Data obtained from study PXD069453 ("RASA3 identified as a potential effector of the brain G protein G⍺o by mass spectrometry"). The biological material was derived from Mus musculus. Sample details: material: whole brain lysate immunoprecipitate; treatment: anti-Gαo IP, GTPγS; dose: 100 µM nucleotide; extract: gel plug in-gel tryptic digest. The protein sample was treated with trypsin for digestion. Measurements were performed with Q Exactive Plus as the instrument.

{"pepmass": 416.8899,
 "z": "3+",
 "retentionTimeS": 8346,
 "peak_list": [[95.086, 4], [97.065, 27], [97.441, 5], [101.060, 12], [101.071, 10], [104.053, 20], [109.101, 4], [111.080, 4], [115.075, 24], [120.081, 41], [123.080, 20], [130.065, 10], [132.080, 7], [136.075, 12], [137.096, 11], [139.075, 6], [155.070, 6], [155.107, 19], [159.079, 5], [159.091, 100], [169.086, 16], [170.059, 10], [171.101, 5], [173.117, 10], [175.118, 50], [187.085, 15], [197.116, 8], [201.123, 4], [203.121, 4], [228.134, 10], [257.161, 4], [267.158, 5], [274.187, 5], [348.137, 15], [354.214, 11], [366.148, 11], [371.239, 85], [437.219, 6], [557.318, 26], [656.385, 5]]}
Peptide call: FSMVQVWPVR
P(correct): 99%
Alternative assignments: none
Modified residues: none
Chemical formula: C59H89N15O13S
Precursor error: -0.5 ppm
Bond coverage: 6 of 9
Taxon: Mus musculus
Interpreted peaks: 101.071 [imm(Q)], 104.053 [imm(M)], 120.081 [imm(F)], 159.091 [imm(W)], 175.118 [y1+], 228.134 [internal-VQ], 257.161 [y2-NH3+], 274.187 [y2+], 348.137 [b3-H2O+], 354.214 [y3-NH3+], 366.148 [b3+], 371.239 [y3+], 557.318 [y4+], 656.385 [y5+]